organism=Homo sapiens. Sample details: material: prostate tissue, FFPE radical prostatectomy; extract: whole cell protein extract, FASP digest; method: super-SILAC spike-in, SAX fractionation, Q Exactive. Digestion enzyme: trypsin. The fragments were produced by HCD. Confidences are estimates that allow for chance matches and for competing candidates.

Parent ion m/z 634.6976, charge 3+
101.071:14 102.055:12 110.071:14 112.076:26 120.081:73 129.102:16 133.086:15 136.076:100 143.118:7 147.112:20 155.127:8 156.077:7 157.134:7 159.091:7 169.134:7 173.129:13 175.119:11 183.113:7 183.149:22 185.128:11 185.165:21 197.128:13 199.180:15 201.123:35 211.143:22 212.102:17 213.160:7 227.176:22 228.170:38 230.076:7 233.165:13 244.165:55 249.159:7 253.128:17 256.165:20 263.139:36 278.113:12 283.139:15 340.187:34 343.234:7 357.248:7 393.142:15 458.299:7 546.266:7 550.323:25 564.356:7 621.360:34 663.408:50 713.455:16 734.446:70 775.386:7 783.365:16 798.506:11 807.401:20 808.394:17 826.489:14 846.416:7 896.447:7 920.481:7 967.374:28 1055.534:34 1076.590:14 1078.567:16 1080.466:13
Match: PLEPILYNDILYTLPK
P(correct): 90%
Elemental formula: C92H144N18O25; Intensity explained: 43%; Bonds covered: 12 of 15; Measured neutral mass: 1901.071 Da; Residues whose order the peaks leave open: P1-L2, P4-I5, N8-D9
Ion assignments:
101.071 14 ?
102.055 12 imm E
110.071 14 ?
112.076 26 ?
120.081 73 ?
129.102 16 y1-H2O
133.086 15 ?
136.076 100 imm Y
143.118 7 ?
147.112 20 y1
155.127 8 ?
156.077 7 ?
157.134 7 ?
159.091 7 ?
169.134 7 ?
173.129 13 ?
175.119 11 ?
183.113 7 ?
183.149 22 a2
185.128 11 ?
185.165 21 ?
197.128 13 ?
199.180 15 ?
201.123 35 ?
211.143 22 b2
212.102 17 ?
213.160 7 ?
227.176 22 ?
228.170 38 ?
230.076 7 ?
233.165 13 ?
244.165 55 y2
249.159 7 ?
253.128 17 ?
256.165 20 ?
263.139 36 ?
278.113 12 ?
283.139 15 ?
340.187 34 b3
343.234 7 ?
357.248 7 y3
393.142 15 internal YND
458.299 7 y4
546.266 7 ?
550.323 25 b5
564.356 7 ?
621.360 34 y5
663.408 50 b6
713.455 16 ?
734.446 70 y6
775.386 7 ?
783.365 16 ?
798.506 11 ?
807.401 20 ?
808.394 17 ?
826.489 14 ?
846.416 7 ?
896.447 7 ?
920.481 7 ?
967.374 28 ?
1055.534 34 b9
1076.590 14 y9
1078.567 16 ?
1080.466 13 ?